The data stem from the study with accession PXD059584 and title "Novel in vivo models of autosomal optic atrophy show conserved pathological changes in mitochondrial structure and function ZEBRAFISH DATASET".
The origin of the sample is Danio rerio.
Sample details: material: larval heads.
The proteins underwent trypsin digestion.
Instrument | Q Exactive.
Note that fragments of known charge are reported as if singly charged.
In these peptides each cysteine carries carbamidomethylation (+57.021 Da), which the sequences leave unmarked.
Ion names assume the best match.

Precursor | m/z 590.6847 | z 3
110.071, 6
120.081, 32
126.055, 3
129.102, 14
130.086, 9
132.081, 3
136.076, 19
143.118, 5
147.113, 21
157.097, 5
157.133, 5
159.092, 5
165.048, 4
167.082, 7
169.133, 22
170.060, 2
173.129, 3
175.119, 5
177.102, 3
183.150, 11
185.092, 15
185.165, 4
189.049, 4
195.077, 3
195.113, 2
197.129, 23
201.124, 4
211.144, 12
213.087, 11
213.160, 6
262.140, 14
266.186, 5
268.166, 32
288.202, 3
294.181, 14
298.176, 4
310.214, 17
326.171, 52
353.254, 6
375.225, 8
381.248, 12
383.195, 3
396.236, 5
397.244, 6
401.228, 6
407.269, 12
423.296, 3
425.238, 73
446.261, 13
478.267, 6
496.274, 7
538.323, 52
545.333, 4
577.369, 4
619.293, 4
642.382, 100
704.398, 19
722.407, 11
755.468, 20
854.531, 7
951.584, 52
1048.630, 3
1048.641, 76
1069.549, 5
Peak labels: 147.11 -> y1 +K, 262.14 -> y2 +D, 375.23 -> y3 +I, 446.26 -> y4 +A, 545.33 -> y5 +V, 642.38 -> y6 +P, 755.47 -> y7 +L, 854.53 -> y8 +V, 951.58 -> y9 +P, 1048.64 -> y10 +P, 213.09 -> b2 +DP, 326.17 -> b3 +I, 425.24 -> b4 +V, 538.32 -> b5 +I, 722.41 -> b7 +PS, 129.10 -> y1-18, 130.09 -> y1-17, 195.08 -> b2-18, 704.40 -> b7-18, 185.09 -> a2, 298.18 -> a3, 397.24 -> a4, 169.13 -> int PV-28, 183.15 -> int PI-28, 185.17 -> int IV-28, 195.11 -> int PP, 197.13 -> int PV, 211.14 -> int PI, 213.16 -> int IV, 268.17 -> int PVA, 294.18 -> int PPV, 310.21 -> int PIV, 381.25 -> int LPVA, 423.30 -> int PIVI, 478.27 -> int PSPPV, 496.27 -> int PVAID, 577.37 -> int PVLPVA
First choice: DPIVIPSPPVLPVAIDK
How sure: very high
Close rivals: none
Modified residues: none
Chemical formula: C84H140N18O23
Calculated monoisotopic mass: 1769.0339 Da
Precursor mass error: -0.9 ppm
Explained intensity: 82%
Bond coverage: 14 of 16
Protein match: Titin isoform X1 (ttn.2, A0AC58GHF7)
Protein positions: 15805-15821